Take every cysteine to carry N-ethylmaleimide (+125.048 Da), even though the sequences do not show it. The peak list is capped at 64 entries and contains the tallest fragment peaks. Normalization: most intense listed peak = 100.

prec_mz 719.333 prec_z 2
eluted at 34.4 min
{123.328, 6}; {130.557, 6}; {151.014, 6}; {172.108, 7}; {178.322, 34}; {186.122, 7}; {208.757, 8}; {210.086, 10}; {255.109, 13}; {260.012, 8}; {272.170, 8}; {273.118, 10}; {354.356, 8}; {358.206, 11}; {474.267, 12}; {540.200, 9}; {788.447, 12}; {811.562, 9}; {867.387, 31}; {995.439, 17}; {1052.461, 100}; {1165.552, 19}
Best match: GGSALGQYDDTTPR
Probability correct: 0.90
Calculated mass: 1436.6532 Da; Matched intensity: 60%; Bond coverage: 6 of 13; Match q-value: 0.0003; Order taken from the database: G1-A4, Y8-D10, P13-R14
Annotated peaks:
  255.109 b4-H2O
  272.170 y2
  273.118 b4
  474.267 y4
  867.387 y7
  995.439 y8
  1052.461 y9
  1165.552 y10

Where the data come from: Organisms in this study: Yarrowia lipolytica and Rhodotorula toruloides. Sample details: strain: IFO0880; material: cells; method: label-free data-dependent acquisition, Orbitrap Fusion Lumos. Enzymatic digestion was performed using trypsin. Tandem mass spectra were obtained by HCD.